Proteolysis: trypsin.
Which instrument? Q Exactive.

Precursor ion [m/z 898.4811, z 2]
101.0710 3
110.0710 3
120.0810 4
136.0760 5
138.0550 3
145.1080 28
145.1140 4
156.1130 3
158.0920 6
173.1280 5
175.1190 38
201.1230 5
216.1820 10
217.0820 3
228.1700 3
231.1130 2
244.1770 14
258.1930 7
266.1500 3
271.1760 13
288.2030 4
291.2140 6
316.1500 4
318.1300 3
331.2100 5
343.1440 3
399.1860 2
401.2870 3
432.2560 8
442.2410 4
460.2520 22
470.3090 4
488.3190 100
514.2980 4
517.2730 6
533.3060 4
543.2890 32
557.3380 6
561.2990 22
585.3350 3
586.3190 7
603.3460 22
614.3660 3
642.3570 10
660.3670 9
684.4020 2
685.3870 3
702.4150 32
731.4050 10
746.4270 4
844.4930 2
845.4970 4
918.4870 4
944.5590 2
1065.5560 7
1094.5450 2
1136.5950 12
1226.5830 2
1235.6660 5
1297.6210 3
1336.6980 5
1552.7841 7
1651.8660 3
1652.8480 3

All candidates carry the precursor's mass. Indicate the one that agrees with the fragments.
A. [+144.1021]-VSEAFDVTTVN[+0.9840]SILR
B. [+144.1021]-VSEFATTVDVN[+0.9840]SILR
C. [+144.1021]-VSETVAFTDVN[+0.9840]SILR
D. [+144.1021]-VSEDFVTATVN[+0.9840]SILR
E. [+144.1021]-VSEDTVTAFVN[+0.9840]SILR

Answer: C

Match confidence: 0.99
Assigned peaks:
mz,ion
120.08,F immonium
145.11,cleaved tag
158.09,y1-17
173.13,internal-TV-28
175.12,y1
201.12,internal-TV
216.18,a1
217.08,internal-SE
244.18,b1
271.18,y2-17
288.20,y2
316.15,internal-TDV
318.13,internal-SET
331.21,b2
401.29,y3
432.26,a3
442.24,b3-18
460.25,b3
470.31,y4-18
488.32,y4
533.31,a4
543.29,b4-18
561.30,b4
585.34,y5-18
586.32,y5-17
603.35,y5
642.36,b5-18
660.37,b5
684.40,y6-18
685.39,y6-17
702.42,y6
731.41,b6
918.49,y8
1065.56,y9
1094.55,b9
1136.60,y10
1235.67,y11
1336.70,y12
1552.78,y14